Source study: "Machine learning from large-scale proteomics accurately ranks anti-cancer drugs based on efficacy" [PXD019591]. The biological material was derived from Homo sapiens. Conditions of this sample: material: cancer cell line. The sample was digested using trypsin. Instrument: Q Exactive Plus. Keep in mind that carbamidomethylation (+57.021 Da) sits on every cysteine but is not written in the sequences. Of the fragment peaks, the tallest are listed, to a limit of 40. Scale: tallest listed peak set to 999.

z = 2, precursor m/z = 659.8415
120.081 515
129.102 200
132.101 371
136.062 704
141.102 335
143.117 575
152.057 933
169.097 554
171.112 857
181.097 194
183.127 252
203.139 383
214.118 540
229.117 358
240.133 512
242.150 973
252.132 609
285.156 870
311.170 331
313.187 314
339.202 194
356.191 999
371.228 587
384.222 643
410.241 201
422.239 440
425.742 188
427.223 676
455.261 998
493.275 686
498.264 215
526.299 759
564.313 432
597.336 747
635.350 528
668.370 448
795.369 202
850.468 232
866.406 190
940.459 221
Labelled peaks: [(132.101, "y1 +I"), (203.139, "y2 +A"), (371.228, "y4 +PA"), (171.112, "b2 +AV"), (242.150, "b3 +A"), (313.187, "b4 +A"), (384.222, "b5 +A"), (455.261, "b6 +A"), (526.299, "b7 +A"), (597.336, "b8 +A"), (668.370, "b9 +A"), (850.468, "b11-H3PO4"), (143.117, "a2"), (214.118, "internal-AAA"), (240.133, "internal-PAA"), (285.156, "internal-AAAA")]
Best match: AVAAAAAAAVT(ph)PAAI - very high
Monoisotopic mass: 1317.6694 Da
Error: -0.7 ppm
Share of listed intensity explained: 49%
Bond coverage: 11 of 14
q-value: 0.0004
Source protein: Serine/arginine repetitive matrix protein 1 (SRRM1, Q8IYB3)
Residues: 836-850
Peptide ends: one end was not made by the enzyme
Residues the ladder does not order: A1-V2, V10-T11, P12-A13